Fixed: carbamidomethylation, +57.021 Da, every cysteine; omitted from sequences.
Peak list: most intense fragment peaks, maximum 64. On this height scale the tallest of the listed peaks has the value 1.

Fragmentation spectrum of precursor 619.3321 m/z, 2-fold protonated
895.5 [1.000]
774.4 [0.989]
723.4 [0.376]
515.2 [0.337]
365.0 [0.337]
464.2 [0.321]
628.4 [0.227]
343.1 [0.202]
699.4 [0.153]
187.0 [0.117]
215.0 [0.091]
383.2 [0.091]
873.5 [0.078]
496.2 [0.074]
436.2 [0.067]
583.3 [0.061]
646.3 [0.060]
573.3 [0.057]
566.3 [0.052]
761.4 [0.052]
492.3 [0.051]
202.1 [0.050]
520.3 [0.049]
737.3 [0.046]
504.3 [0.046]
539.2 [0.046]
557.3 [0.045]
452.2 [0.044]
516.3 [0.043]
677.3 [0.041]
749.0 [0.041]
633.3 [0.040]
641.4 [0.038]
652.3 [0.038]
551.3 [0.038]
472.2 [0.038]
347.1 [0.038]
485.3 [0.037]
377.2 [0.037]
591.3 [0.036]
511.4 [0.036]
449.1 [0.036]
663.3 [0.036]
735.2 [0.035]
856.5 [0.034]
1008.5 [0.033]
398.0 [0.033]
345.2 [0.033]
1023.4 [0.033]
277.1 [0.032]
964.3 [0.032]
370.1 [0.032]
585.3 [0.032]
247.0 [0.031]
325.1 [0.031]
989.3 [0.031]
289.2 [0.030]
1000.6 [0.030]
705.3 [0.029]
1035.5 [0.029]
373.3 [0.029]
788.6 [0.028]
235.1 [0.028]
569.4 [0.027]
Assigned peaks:
y2+ +NR	289.2
y4+ +PE	515.2
y5+ +L	628.4
y6+ +A	699.4
y8+ +PV	895.5
b2+ +DV	215.0
b3+ +Q	343.1
b5+ +PV	539.2
b7+ +AL	723.4
b3-H2O+	325.1
b7-H2O+	705.3
a2+	187.0
a10+	1035.5
y4+ iso1	516.3
Assignment: DVQPVALPENR
Match confidence: 99%
Lower-ranked matches: -
Molecular formula: C53H88N16O18
Theoretical neutral mass: 1236.6463 Da
Mass error: +2.7 ppm

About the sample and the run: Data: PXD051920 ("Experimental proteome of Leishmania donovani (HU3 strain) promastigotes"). Sample: Leishmania donovani. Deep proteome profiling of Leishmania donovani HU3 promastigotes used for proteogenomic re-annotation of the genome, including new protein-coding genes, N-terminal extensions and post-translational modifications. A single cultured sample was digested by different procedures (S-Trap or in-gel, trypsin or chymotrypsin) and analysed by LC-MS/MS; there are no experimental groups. The sample: strain: HU3; material: promastigote cells; time: mid-logarithmic growth phase; medium: RPMI with 10% fetal bovine serum and hemin. Protease used: trypsin. The mass spectrometer was LTQ Orbitrap Velos. Low-resolution MS/MS; allow 0.5 m/z on fragment masses.